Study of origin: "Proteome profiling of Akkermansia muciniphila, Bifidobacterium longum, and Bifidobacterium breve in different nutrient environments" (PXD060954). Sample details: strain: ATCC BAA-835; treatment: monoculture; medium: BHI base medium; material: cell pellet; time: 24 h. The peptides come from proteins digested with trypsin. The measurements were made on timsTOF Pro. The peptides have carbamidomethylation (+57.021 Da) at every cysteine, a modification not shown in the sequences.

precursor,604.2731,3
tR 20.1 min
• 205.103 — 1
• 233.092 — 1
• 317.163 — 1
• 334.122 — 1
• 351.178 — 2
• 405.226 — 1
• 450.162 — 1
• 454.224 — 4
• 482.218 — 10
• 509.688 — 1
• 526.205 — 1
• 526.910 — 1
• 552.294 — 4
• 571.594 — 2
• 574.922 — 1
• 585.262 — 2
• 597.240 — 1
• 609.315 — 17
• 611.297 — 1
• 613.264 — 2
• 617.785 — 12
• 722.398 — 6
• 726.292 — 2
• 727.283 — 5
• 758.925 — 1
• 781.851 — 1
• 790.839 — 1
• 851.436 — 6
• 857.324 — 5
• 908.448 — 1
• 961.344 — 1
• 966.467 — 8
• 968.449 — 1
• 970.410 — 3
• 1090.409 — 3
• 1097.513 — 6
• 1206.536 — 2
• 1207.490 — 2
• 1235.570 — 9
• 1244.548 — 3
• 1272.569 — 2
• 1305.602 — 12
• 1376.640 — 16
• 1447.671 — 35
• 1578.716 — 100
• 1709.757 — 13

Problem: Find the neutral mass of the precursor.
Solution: Take the m/z, subtract 1.00728, multiply what remains by 3, and you get 1809.797 Da.

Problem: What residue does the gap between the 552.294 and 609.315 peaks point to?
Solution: Gap 57.021: glycine (G), residue mass 57.021.

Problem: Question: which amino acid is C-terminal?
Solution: Arginine, symbol R.

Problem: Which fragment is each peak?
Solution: {"a(2)": 205.103, "b(2)": 233.092, "int(MMA)": 334.122, "int(AAAH)": 351.178, "y(3)": 405.226, "y(14) 3+": 526.910, "y(4)": 552.294, "y(5)": 609.315, "y(10) 2+": 617.785, "y(6)": 722.398, "y(7)": 851.436, "y(8)": 966.467, "y(9)": 1097.513, "y(11)": 1305.602, "y(12)": 1376.640, "y(13)": 1447.671, "y(14)": 1578.716, "y(15)": 1709.757}

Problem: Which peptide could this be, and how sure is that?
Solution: TMMAAAHMDEIGFMVR (0.99)